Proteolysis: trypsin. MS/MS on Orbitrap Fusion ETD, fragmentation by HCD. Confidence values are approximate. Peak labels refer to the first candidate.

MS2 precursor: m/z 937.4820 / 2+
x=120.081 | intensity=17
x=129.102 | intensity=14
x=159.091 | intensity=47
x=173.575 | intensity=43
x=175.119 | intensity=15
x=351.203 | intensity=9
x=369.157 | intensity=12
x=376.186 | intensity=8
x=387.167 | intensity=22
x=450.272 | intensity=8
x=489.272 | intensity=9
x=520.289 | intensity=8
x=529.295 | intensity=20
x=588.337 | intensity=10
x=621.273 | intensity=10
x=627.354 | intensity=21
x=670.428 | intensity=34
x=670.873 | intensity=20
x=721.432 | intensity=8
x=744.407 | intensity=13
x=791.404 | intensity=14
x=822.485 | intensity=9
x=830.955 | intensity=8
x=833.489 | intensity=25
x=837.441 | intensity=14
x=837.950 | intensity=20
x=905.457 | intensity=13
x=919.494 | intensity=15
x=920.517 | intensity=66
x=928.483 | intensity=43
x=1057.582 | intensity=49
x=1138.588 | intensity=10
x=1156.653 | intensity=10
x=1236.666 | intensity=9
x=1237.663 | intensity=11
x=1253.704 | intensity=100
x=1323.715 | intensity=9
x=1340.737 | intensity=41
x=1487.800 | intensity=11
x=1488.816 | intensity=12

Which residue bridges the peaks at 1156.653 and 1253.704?
A gap of 97.051 fits proline (P), residue mass 97.053.

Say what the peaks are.
1253.704 = y11 | 920.517 = y8 | 1057.582 = y9 | 159.091 = immonium W | 928.483 = p-H2O++ | 1340.737 = y12 | 670.428 = y6 | 833.489 = y7 | 387.167 = b3 | 627.354 = y11++ | 837.950 = y14++ isotope | 529.295 = y9++ | 670.873 = y12++ | 120.081 = immonium F | 175.119 = y1 | 837.441 = y14++ | 744.407 = y13++ | 1488.816 = y13 isotope | 369.157 = b3-H2O | 1237.663 = y11-NH3 isotope | 1487.800 = y13 | 1156.653 = y10 | 621.273 = b5 | 1323.715 = y12-NH3 | 1236.666 = y11-NH3 | 520.289 = y9-H2O++

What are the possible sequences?
EAWFSPVHSYPLLATR
Certainty: confident, 99%

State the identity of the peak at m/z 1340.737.
m/z 1340.737 corresponds to y12, i.e. the last 12 residues (SPVHSYPLLATR), charge 1+.

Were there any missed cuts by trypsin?
It has none.

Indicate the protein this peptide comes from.
Beta-1-syntrophin (Sntb1, Q99L88), residues 363 to 378.

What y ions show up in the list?
y1, y6, y7, y8, y9, y10, y11, y12, y13 and y14.